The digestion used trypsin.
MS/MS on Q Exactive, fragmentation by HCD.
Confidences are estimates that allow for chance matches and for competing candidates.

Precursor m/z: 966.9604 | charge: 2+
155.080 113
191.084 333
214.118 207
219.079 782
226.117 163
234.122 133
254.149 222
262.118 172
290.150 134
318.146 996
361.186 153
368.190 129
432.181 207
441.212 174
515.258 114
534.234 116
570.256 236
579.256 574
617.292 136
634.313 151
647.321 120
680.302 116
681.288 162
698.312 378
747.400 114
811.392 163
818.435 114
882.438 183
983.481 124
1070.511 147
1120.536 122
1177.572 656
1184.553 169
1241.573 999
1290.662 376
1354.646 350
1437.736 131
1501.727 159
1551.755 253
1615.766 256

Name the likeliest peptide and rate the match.
M[Oxidation]AVNFIGNSTAIQEM[Oxidation]FK - 0.99

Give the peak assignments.
y3 = 441.212; y4 = 570.256; y5 = 698.312; y6 = 811.392; y7 = 882.438; y8 = 983.481; y9 = 1070.511; y10 = 1184.553; y11 = 1241.573; y12 = 1354.646; y13 = 1501.727; y14 = 1615.766; b2 = 219.079; b3 = 318.146; b5 = 579.256; y5-CH4SO = 634.313; y5-H2O = 680.302; y5-NH3 = 681.288; y6-CH4SO = 747.400; y7-CH4SO = 818.435; y11-CH4SO = 1177.572; y12-CH4SO = 1290.662; y13-CH4SO = 1437.736; b2-CH4SO = 155.080; b3-CH4SO = 254.149; b4-CH4SO = 368.190; b5-CH4SO = 515.258; a2 = 191.084; a3 = 290.150; internal VN = 214.118; internal NF-CO = 234.122; internal NF = 262.118; internal VNF = 361.186

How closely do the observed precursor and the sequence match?
A theoretical m/z of 966.9633 puts the error at -3.0 ppm.

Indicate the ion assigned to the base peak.
What appears at m/z 1241.573 is y11, namely the last 11 residues (GNSTAIQEMFK), charge 1+.

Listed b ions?
b2, b3 and b5.